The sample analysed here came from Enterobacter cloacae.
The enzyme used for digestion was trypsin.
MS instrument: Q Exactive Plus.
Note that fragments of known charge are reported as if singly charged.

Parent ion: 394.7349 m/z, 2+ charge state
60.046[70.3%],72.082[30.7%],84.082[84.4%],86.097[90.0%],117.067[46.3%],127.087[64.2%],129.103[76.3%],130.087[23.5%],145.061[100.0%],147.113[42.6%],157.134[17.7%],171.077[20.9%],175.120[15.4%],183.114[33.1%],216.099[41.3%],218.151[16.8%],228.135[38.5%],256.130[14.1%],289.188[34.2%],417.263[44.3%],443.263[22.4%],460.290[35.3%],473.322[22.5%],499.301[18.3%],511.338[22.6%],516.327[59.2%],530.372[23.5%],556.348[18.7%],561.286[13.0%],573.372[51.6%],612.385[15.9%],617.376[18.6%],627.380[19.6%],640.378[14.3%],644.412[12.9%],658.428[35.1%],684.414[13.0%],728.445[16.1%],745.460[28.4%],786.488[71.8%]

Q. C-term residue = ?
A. Residue: lysine (K).

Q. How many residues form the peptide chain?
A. Residue count: 8.

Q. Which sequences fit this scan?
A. SGAIK[+43.0058]AAK (90%)

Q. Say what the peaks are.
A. y(1) at 147.113, y(2) at 218.151, y(3) at 289.188, y(4) at 460.290, y(5) at 573.372, y(6) at 644.412, b(2) at 145.061, b(3) at 216.099, y(1)-H2O at 129.103, y(1)-NH3 at 130.087, y(4)-NH3 at 443.263, y(5)-NH3 at 556.348, y(6)-NH3 at 627.380, y(7)-NH3 at 684.414, a(1) at 60.046, a(2) at 117.067, immonium K-NH3 at 84.082, immonium L/I at 86.097

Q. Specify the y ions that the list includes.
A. y1, y2, y3, y4, y5 and y6.

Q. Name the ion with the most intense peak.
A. The ion b(2) gives the peak at m/z 145.061; it corresponds to the first 2 residues (SG), charge 1+.

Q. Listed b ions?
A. b2 and b3.

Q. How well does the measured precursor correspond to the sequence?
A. The calculated m/z equals 394.7349; accordingly, the error equals +0.1 ppm.